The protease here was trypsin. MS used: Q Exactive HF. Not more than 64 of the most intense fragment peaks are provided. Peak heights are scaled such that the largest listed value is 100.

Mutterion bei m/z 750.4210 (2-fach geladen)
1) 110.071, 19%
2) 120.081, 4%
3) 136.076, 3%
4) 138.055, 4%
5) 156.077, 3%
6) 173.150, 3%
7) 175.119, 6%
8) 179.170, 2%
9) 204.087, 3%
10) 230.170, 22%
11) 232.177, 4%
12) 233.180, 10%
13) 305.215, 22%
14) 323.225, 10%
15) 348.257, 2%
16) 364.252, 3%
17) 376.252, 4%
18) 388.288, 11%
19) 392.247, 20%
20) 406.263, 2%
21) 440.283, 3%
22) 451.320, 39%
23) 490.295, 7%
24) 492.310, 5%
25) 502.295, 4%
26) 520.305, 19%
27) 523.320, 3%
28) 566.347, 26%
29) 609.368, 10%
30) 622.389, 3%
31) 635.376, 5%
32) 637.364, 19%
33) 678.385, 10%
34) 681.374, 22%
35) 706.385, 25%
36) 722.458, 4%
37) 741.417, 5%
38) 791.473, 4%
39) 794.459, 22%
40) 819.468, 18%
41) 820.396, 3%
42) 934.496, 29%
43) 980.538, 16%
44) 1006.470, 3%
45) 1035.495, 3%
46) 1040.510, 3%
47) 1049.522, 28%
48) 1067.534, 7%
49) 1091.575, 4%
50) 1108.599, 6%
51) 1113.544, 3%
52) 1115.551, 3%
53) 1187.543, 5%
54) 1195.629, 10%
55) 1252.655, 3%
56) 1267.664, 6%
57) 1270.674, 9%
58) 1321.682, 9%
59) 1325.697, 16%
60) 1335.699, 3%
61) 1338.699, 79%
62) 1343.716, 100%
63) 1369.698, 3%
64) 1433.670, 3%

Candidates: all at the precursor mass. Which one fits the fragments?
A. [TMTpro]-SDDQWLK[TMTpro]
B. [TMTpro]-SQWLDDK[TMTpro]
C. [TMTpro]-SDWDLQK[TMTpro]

Final answer: B, [TMTpro]-SQWLDDK[TMTpro].

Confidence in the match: 0.99
Matched peaks: 305.215 -> cleaved tag; 364.252 -> a1; 392.247 -> b1; 451.320 -> y1; 492.310 -> a2; 502.295 -> b2-18; 520.305 -> b2; 566.347 -> y2; 678.385 -> a3; 681.374 -> y3; 706.385 -> b3; 741.417 -> precursor-18^2; 791.473 -> a4; 794.459 -> y4; 819.468 -> b4; 934.496 -> b5; 980.538 -> y5; 1049.522 -> b6; 1091.575 -> y6-17; 1108.599 -> y6